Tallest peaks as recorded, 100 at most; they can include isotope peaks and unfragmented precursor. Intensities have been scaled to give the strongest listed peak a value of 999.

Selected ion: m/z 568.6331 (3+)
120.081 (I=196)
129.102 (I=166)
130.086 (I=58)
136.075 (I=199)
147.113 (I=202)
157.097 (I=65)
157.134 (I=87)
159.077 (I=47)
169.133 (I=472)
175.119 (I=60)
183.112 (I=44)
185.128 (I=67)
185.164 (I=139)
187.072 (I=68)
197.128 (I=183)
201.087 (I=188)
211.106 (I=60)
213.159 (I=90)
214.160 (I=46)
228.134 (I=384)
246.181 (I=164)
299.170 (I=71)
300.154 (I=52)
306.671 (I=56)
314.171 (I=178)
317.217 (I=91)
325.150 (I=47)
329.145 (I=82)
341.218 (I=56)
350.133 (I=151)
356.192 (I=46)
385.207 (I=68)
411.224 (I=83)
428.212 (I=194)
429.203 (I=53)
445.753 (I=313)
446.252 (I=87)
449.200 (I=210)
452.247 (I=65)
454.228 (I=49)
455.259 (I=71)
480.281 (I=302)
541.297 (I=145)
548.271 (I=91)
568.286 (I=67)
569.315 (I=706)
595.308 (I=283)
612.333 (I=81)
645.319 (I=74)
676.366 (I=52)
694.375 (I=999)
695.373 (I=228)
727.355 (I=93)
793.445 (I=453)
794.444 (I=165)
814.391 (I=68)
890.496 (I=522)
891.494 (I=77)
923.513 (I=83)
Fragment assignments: [(147.11, "y1"), (246.18, "y2"), (317.22, "y3"), (480.28, "y4"), (595.31, "y5"), (694.38, "y6"), (793.45, "y7"), (890.50, "y8"), (445.75, "y8²⁺"), (228.13, "b2"), (299.17, "b3"), (428.21, "b4"), (541.30, "b5"), (612.33, "b6"), (727.36, "b7"), (814.39, "b8"), (129.10, "y1-H2O"), (130.09, "y1-NH3"), (676.37, "y6-H2O"), (211.11, "b2-NH3"), (157.13, "LA-CO internal"), (159.08, "AD-CO internal"), (169.13, "PV-CO internal"), (185.13, "LA internal"), (187.07, "AD internal"), (197.13, "PV internal"), (201.09, "AE internal"), (300.15, "LAD internal"), (314.17, "AEL internal"), (329.15, "QAE internal"), (350.13, "DYA internal"), (385.21, "AELA internal"), (411.22, "PVVD internal"), (449.20, "VDYA internal"), (645.32, "PVVDYA internal"), (136.08, "imm. Y"), (446.25, "y8²⁺ isotope"), (695.37, "y6 isotope"), (794.44, "y7 isotope"), (891.49, "y8 isotope")]
Peptide call: VQAELADSPVVDYAVK [very high]
Modifications: none
Formula: C76H122N18O26
Monoisotopic mass: 1702.8778 Da
Taxon: Amycolatopsis mediterranei
Stretches of unproven order: V1-Q2

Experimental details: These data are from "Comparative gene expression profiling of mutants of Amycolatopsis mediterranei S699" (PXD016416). The sample comes from Amycolatopsis mediterranei S699. Proteins were digested with trypsin. Recorded on Q Exactive.